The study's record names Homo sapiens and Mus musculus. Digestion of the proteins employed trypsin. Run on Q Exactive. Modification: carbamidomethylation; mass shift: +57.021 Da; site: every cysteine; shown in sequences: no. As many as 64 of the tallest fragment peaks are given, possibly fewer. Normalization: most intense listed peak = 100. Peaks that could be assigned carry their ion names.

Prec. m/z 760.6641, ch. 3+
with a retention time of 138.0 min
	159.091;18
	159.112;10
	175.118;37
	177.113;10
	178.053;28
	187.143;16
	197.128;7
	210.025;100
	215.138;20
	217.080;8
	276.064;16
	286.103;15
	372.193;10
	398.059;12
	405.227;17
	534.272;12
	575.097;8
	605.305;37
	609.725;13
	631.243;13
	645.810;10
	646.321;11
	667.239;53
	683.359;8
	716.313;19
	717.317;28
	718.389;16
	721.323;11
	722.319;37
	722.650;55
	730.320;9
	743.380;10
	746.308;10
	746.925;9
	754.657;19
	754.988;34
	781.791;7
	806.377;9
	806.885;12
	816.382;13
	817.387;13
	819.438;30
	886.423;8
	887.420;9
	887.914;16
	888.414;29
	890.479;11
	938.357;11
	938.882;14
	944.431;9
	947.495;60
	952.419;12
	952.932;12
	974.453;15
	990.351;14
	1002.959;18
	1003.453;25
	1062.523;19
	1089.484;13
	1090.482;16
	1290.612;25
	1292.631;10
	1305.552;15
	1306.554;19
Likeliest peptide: none found
Neutral mass: 2278.970 Da